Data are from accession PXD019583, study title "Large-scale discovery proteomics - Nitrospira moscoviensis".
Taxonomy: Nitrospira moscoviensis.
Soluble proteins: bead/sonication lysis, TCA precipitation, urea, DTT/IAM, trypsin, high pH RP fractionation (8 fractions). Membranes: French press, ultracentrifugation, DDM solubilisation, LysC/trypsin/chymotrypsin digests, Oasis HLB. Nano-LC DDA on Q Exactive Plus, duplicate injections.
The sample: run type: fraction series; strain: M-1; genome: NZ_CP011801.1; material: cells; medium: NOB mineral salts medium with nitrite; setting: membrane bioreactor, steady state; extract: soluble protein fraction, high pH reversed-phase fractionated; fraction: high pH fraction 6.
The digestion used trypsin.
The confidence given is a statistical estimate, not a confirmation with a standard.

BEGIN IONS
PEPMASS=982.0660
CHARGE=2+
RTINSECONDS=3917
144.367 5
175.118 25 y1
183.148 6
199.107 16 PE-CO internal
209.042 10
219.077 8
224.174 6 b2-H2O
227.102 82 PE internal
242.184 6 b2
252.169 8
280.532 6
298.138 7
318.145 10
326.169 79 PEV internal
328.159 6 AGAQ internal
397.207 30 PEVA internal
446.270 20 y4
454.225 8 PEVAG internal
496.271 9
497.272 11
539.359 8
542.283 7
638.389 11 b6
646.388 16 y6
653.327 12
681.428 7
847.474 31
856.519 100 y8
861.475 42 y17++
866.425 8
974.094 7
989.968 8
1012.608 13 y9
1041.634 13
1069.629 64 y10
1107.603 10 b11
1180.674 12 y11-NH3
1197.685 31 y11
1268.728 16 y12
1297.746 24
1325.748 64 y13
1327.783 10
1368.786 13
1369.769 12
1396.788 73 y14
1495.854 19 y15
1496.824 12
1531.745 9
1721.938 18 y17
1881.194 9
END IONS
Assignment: KLPEVAGAQGK(+27.99)PLSISALR (90%)
Chemical formula: C87H151N25O26 | Share of listed intensity explained: 74% | Bond coverage: 12 of 18 | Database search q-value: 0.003 | Precursor neutral mass: 1962.117 Da | Order not fixed by the main ion series: K1-L2, P3-E4, P12-L13, S14-I15, S16-L18